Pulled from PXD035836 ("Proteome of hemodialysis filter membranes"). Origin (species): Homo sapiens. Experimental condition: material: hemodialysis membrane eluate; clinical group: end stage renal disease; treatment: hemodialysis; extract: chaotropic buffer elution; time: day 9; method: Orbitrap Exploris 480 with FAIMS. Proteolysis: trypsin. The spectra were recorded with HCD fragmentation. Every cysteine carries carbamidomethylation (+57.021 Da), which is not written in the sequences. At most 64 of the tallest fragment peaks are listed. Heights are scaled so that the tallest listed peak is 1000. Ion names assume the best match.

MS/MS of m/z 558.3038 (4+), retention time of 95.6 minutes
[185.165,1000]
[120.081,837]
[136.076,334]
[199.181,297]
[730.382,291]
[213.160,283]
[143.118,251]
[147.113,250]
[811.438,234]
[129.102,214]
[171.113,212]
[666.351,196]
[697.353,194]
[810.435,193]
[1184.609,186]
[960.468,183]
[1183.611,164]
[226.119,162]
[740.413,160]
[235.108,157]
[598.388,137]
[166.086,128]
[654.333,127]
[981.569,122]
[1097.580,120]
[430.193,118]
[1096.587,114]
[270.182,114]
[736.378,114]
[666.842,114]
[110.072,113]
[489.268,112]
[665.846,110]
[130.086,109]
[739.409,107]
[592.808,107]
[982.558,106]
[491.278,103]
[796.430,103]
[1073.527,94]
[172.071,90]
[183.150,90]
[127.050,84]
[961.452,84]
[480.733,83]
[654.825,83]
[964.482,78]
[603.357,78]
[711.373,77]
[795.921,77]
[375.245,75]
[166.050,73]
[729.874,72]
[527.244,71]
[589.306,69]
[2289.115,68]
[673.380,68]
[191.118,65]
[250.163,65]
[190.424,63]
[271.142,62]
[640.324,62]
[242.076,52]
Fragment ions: 147.113 is y_1; 589.306 is y_5; 736.378 is y_6; 960.468 is y_8; 480.733 is y_8 2+; 654.333 is y_11 2+; 795.921 is y_14 2+; 171.113 is b_2; 430.193 is b_5; 527.244 is b_6; 640.324 is b_7; 697.353 is b_8; 810.435 is b_9; 129.102 is y_1-H2O; 130.086 is y_1-NH3; 143.118 is a_2; 110.072 is imm H; 120.081 is imm F; 136.076 is imm Y; 796.430 is y_14 2+ M+1
Best hit: VAGSDPLGLIAYLSHFHSAFK (0.90)
Theoretical neutral mass: 2229.1582 Da | Error: +12.5 ppm | Backbone bonds with an ion: 11 of 20 | Source protein: [F-actin]-monooxygenase MICAL1 (MICAL1, Q8TDZ2) | Residues: 592-612 | Organism: Homo sapiens | Precursor neutral mass: 2229.186 Da | Order not fixed by the main ion series: V1-A2, G3-D5, A11-L13, S14-H15, H17-F20